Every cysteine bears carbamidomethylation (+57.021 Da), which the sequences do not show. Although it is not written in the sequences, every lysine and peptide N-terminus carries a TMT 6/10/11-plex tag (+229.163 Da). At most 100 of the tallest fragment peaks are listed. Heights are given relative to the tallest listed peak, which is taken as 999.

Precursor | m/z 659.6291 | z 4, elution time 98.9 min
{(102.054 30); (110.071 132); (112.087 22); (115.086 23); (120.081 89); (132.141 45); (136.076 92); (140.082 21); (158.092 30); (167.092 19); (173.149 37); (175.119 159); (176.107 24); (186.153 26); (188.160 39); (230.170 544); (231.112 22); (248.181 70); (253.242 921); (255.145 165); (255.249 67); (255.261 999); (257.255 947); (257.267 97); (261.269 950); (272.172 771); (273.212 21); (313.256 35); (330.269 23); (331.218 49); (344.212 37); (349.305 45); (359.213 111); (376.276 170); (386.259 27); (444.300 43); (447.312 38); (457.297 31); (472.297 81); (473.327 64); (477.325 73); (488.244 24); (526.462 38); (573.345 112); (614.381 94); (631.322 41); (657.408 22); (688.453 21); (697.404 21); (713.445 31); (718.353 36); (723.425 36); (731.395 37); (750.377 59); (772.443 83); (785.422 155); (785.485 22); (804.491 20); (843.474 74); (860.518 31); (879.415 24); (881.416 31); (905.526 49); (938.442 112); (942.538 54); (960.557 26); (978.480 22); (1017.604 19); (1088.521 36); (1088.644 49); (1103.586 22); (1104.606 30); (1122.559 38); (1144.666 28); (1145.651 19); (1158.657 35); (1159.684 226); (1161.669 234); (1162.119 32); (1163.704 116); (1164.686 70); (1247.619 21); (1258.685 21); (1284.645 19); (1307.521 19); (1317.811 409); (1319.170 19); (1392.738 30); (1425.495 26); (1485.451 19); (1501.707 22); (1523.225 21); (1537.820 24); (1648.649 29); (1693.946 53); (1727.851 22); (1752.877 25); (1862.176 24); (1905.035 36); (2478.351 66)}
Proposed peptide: ELTPDKTGKVEYVSEPR (99%)
Elemental formula: C109[13C]12H198N25[15N]3O36
Calculated mass: 2634.4837 Da
Mass error: +1.4 ppm
Explained intensity: 24%
Observed mass: 2634.487 Da
Stretches of unproven order: P4-D5, K6-K9, Y12-V13, S14-E15
Peak identities:
m/z 272.172: y(2)
m/z 230.170: whole tag
m/z 255.145: y(2)-NH3
m/z 175.119: y(1)
m/z 785.422: b(5)
m/z 573.345: b(3)
m/z 359.213: b(1)
m/z 136.076: immonium Y
m/z 472.297: b(2)
m/z 750.377: y(6)
m/z 331.218: a(1)
m/z 444.300: a(2)
m/z 158.092: y(1)-NH3
m/z 102.054: immonium E
m/z 488.244: y(4)
m/z 879.415: y(7)
m/z 112.087: immonium R-NH3
m/z 978.480: y(8)

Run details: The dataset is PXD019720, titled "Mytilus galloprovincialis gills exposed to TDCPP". The material is from Mytilus galloprovincialis. Conditions of this sample: run type: fraction series; material: gills; mixed conditions: control, solvent control (acetone) and TDCPP 10 µg/L at 7 and 28 days; extract: high pH reversed-phase peptide fraction; fraction: fraction 5. Enzyme used for proteolysis: trypsin. These spectra were measured on LTQ Orbitrap Elite.